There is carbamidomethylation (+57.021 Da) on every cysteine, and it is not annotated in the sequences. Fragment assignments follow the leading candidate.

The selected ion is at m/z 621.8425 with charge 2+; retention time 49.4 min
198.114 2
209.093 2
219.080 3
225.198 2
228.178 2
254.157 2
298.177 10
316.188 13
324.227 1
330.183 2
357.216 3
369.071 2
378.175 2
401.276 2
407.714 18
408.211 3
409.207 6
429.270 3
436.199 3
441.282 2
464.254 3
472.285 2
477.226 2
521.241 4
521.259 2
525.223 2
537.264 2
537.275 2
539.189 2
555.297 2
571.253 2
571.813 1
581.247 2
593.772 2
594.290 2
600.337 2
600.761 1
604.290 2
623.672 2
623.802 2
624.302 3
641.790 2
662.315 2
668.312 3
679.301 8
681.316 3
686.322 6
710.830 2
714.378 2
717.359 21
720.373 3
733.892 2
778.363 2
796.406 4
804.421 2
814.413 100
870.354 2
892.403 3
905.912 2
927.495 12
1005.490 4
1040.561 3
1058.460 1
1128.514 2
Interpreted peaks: 298.177 b3-H2O; 316.188 b3; 324.227 int(ILP); 401.276 a4; 407.714 y7++; 409.207 int(PPVD); 429.270 b4; 464.254 y8++; 521.241 y4; 537.264 int(PPVDQ); 571.253 int(PVDQM); 668.312 int(PPVDQM); 717.359 y6; 796.406 y7-H2O; 814.413 y7; 927.495 y8; 1040.561 y9
Top candidate: TTILPPVDQMK (secure)
Modified residues: none
Precursor mass error: +1.2 ppm
Bond coverage: 5 of 10
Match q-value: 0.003
Precursor neutral mass: 1241.670 Da
Residues the ladder does not order: P6-V7, D8-K11

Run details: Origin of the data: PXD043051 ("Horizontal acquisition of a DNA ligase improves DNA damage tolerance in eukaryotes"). Organism of origin: Adineta vaga. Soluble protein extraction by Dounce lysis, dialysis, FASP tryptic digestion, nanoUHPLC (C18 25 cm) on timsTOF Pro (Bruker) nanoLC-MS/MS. Experimental condition: material: whole animal soluble protein extract. The sample was digested using trypsin. Mass spectrometer used: timsTOF Pro.